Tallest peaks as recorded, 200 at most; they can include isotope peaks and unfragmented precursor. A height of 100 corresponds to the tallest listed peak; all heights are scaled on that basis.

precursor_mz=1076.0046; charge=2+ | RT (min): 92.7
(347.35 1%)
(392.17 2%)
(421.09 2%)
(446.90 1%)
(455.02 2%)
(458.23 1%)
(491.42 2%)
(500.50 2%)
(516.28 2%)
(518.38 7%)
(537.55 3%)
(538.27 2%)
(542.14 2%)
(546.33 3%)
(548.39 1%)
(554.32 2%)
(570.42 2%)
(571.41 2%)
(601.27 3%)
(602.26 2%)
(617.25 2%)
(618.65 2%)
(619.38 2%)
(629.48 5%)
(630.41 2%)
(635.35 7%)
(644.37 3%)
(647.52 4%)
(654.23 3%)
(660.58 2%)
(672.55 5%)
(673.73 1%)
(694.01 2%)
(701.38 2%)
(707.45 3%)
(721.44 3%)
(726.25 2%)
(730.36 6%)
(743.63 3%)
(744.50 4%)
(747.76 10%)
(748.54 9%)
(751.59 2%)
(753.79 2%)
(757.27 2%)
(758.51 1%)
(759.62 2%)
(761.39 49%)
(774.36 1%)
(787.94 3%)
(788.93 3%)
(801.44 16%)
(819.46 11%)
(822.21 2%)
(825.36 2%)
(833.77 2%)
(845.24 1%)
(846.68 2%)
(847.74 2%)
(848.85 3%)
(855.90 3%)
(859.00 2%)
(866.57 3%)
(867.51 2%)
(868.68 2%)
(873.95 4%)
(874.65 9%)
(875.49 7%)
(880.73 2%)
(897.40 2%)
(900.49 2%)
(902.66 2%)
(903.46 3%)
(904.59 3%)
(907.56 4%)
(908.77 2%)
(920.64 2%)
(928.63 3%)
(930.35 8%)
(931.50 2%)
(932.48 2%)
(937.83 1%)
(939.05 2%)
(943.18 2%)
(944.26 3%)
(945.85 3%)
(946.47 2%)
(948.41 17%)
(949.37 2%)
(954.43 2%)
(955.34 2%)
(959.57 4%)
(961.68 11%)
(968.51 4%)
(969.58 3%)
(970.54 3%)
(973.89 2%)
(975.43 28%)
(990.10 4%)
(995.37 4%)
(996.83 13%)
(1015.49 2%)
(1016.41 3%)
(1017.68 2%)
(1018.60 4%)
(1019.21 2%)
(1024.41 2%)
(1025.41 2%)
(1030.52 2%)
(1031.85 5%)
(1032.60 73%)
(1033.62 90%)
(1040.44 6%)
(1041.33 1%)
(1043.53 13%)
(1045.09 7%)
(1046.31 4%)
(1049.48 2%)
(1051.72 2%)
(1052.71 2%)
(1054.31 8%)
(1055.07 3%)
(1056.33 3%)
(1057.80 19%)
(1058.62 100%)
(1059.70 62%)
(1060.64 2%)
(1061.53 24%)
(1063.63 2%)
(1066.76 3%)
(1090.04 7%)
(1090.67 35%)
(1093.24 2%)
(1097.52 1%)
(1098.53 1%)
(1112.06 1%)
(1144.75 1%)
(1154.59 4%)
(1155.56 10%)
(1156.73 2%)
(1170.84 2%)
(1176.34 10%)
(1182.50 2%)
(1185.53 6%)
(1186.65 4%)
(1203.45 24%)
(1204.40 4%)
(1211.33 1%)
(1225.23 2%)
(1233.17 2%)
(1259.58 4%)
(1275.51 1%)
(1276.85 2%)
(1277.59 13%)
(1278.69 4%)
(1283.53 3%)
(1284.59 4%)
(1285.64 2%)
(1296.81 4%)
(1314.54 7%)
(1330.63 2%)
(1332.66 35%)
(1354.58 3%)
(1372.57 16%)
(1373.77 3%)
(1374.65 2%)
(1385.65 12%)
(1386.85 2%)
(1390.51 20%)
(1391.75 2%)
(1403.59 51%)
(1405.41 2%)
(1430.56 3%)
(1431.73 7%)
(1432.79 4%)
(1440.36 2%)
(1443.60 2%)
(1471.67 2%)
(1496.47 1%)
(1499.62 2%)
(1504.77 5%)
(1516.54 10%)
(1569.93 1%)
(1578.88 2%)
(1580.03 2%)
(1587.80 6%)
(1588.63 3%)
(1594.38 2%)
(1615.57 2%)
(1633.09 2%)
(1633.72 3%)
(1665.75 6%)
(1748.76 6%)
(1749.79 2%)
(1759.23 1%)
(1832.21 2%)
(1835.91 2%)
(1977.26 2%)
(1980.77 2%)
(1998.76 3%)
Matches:
* TAFDEAIAELDTLNEDSYK(+6) - confident
Mods: a heavy SILAC label on K19; Chemical formula: C87[13C]6H141N21O37; Precursor error: -2.4 ppm; Backbone bonds with an ion: 13 of 18; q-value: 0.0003; Protein: 14-3-3 protein theta (Ywhaq, P68254); Protein positions: 194-212; Taxon: Mus musculus; Precursor neutral mass: 2149.995 Da; Residues whose order the peaks leave open: T1-E5, S17-Y18
Peak labels: 518.38 = y4 | 617.25 = b6-H2O | 635.35 = b6 | 730.36 = b7-H2O | 761.39 = y6 | 801.44 = b8-H2O | 819.46 = b8 | 874.65 = y7 | 930.35 = b9-H2O | 931.50 = b9-H2O isotope | 948.41 = b9 | 949.37 = b9 isotope | 975.43 = y8 | 1043.53 = b10-H2O | 1061.53 = b10 | 1090.67 = y9 | 1176.34 = b11 | 1185.53 = y10-H2O | 1203.45 = y10 | 1204.40 = y10 isotope | 1259.58 = b12-H2O | 1277.59 = b12 | 1278.69 = b12 isotope | 1314.54 = y11-H2O | 1332.66 = y11 | 1372.57 = b13-H2O | 1373.77 = b13-H2O isotope | 1385.65 = y12-H2O | 1390.51 = b13 | 1403.59 = y12 | 1504.77 = b14 | 1516.54 = y13 | 1587.80 = y14 | 1588.63 = y14 isotope | 1633.72 = b15 | 1748.76 = b16 | 1749.79 = b16 isotope | 1980.77 = b18-H2O | 1998.76 = b18

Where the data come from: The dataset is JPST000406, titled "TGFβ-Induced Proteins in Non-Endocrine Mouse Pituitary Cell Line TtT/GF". Species of origin: Mus musculus. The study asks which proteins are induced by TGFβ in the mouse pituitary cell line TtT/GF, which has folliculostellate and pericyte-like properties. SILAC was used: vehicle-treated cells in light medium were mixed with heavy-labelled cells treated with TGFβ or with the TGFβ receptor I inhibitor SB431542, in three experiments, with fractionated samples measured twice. Sample details: strain: TtT/GF; material: cultured cells; silac mix: vehicle (light) and TGFβ (heavy); fraction: fraction 1. Peptides were produced with trypsin as the protease. Data were collected on LTQ Orbitrap. Low-resolution MS/MS; allow 0.5 m/z on fragment masses.